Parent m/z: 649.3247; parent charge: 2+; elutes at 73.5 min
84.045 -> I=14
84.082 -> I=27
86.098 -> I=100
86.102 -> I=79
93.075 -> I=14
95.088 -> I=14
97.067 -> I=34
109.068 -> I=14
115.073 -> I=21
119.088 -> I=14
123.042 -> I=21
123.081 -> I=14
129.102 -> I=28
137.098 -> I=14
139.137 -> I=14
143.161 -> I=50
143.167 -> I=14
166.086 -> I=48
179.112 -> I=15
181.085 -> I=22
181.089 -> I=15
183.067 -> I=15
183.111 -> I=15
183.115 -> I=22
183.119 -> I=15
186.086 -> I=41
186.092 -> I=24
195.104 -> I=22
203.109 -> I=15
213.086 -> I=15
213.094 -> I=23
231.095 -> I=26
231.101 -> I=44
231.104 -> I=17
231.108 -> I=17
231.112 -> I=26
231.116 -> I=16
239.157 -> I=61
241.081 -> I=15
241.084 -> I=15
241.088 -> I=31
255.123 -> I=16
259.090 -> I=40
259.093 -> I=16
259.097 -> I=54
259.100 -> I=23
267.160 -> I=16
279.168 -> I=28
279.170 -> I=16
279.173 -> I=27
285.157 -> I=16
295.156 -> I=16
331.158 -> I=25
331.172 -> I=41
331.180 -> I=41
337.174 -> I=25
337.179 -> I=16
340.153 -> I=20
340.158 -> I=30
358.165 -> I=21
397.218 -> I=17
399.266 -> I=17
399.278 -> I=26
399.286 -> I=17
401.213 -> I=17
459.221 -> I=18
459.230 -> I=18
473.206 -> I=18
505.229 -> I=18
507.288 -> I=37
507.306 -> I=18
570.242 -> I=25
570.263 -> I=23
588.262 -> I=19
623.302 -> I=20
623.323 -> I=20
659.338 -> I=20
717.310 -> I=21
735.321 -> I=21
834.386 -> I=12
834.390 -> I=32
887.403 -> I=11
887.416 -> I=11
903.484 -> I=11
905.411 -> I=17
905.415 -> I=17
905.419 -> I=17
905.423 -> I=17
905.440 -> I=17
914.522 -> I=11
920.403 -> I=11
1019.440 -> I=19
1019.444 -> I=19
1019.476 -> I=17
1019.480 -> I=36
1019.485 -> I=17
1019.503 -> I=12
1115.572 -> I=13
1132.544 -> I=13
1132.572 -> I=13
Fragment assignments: 166.086 -> y1 +F, 279.170 -> y2 +L, 259.093 -> b2 +EE, 358.165 -> b3 +V, 505.229 -> b4 +F, 735.321 -> b6 +TE, 834.386 -> b7 +V, 905.423 -> b8 +A, 1019.476 -> b9 +N, 1132.544 -> b10 +L, 241.081 -> b2-H2O, 340.153 -> b3-H2O, 588.262 -> b5-H2O, 717.310 -> b6-H2O, 887.416 -> b8-H2O, 231.095 -> a2, 84.045 -> E-H2O immonium, 86.098 -> L/I immonium
Best match: EEVFTEVANLF (99%)
Modifications: none
Monoisotopic mass: 1296.6238 Da
Matched intensity: 19%
Bonds covered: 8 of 10
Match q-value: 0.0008
Protein match: Paired amphipathic helix protein Sin3b (SIN3B, O75182)
Location: 211-221
Residues whose order the peaks leave open: T5-E6

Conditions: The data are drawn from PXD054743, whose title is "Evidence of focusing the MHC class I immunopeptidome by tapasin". Taxonomy: Homo sapiens. Recorded for this sample: strain: LCL 721.220; material: B-lymphoblast cell line; genotype: HLA-B*44:02 with tapasin; extract: MHC class I immunoaffinity purified peptides, acid eluted; fraction: 7. The peptides were measured without protease digestion. Which instrument? TripleTOF 5600.